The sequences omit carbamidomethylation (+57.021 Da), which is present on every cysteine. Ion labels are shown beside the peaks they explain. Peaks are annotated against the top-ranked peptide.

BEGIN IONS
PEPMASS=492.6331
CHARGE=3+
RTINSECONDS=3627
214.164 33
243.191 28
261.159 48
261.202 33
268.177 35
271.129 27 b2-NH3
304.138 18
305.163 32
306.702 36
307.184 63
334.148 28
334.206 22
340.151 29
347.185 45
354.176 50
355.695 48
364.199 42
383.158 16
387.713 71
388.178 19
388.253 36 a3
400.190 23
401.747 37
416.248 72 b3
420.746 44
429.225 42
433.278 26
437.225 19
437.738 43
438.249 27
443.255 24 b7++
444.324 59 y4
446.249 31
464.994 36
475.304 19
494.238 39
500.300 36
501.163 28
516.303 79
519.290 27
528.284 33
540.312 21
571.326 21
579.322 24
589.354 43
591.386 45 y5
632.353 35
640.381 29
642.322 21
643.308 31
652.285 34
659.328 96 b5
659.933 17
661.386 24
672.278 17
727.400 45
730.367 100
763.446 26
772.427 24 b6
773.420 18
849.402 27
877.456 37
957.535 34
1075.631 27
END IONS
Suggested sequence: MRKQDIIFAILK (probable)
Modified residues: none; Elemental formula: C68H118N18O16S; Bond coverage: 5 of 11; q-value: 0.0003; Measured neutral mass: 1474.877 Da; Stretches of unproven order: M1-K3, Q4-D5, A9-K12

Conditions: Enzyme: trypsin.